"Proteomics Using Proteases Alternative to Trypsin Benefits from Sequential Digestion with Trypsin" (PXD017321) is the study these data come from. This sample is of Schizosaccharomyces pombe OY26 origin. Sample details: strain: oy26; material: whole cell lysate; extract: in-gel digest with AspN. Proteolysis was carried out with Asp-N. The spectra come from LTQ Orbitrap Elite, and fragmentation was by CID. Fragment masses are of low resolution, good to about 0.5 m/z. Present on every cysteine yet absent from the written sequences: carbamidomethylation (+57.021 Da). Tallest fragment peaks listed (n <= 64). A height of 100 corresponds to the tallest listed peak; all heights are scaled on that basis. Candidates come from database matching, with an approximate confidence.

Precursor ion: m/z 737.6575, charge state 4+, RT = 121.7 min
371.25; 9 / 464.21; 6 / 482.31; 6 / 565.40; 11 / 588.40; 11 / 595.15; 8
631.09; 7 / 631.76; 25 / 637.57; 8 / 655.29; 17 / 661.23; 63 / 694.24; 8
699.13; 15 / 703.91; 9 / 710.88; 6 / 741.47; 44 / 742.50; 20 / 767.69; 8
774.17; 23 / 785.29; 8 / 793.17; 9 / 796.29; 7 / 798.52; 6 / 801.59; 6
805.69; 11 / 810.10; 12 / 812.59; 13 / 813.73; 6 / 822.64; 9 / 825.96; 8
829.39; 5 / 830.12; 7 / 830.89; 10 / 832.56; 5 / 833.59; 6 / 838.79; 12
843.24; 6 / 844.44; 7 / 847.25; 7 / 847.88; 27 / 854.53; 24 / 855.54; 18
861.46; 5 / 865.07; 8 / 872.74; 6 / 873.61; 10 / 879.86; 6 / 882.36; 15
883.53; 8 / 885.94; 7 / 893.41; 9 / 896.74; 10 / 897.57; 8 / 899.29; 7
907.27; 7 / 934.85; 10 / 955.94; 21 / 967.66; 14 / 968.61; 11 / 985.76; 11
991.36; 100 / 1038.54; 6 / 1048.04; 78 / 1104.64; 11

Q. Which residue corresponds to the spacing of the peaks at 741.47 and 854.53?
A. Between the peaks lies a gap of 113.06, matching leucine or isoleucine (L/I), for which the residue mass is 113.08.

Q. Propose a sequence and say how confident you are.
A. DHLPTLLPRESSEAFSEALIPSLLALK (confidence 99%)

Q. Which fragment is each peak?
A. 371.25: y7 2+, 565.40: b15 3+, 637.57: b17 3+, 661.23: b18 3+, 741.47: y7, 742.50: y7 isotope, 774.17: b14 2+, 801.59: y15 2+, 847.88: b15 2+, 854.53: y8, 955.94: b17 2+, 967.66: y9, 991.36: b18 2+

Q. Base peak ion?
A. The signal at m/z 991.36 corresponds to b18 2+, namely the first 18 residues (DHLPTLLPRESSEAFSEA), charge 2+.